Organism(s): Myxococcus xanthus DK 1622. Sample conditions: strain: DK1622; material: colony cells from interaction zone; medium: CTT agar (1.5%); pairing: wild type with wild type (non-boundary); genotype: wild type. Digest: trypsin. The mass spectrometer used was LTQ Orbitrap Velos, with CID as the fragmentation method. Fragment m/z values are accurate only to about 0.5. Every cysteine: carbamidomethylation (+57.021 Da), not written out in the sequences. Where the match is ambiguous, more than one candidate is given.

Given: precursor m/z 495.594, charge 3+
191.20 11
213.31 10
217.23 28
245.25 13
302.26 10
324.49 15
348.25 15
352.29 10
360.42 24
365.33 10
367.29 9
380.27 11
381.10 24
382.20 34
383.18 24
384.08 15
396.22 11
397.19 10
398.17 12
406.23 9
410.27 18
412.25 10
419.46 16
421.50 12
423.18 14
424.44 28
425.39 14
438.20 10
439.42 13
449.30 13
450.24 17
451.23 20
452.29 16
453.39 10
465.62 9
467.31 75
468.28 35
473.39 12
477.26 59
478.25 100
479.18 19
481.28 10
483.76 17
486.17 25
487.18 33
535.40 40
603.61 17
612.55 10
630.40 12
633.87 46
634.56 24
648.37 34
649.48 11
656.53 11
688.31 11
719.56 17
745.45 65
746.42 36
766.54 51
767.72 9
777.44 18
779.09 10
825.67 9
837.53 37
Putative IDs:
1) TGGATFLAYDLIDK [90%]
Chemical formula: C68H105N15O22; Explained intensity: 19%
Fragment matches:
191.20 11 unassigned
213.31 10 unassigned
217.23 28 unassigned
245.25 13 unassigned
302.26 10 unassigned
324.49 15 unassigned
348.25 15 unassigned
352.29 10 unassigned
360.42 24 b(8)²⁺
365.33 10 unassigned
367.29 9 unassigned
380.27 11 unassigned
381.10 24 unassigned
382.20 34 unassigned
383.18 24 unassigned
384.08 15 unassigned
396.22 11 unassigned
397.19 10 unassigned
398.17 12 unassigned
406.23 9 unassigned
410.27 18 unassigned
412.25 10 unassigned
419.46 16 y(7)²⁺
421.50 12 unassigned
423.18 14 unassigned
424.44 28 unassigned
425.39 14 unassigned
438.20 10 unassigned
439.42 13 unassigned
449.30 13 unassigned
450.24 17 unassigned
451.23 20 unassigned
452.29 16 unassigned
453.39 10 unassigned
465.62 9 unassigned
467.31 75 unassigned
468.28 35 unassigned
473.39 12 unassigned
477.26 59 unassigned
478.25 100 unassigned
479.18 19 unassigned
481.28 10 unassigned
483.76 17 unassigned
486.17 25 unassigned
487.18 33 unassigned
535.40 40 b(6)
603.61 17 unassigned
612.55 10 b(12)²⁺
630.40 12 b(7)-H2O
633.87 46 unassigned
634.56 24 unassigned
648.37 34 b(7)
649.48 11 b(7) iso1
656.53 11 unassigned
688.31 11 unassigned
719.56 17 b(8)
745.45 65 unassigned
746.42 36 unassigned
766.54 51 y(6)
767.72 9 y(6) iso1
777.44 18 unassigned
779.09 10 unassigned
825.67 9 unassigned
837.53 37 y(7)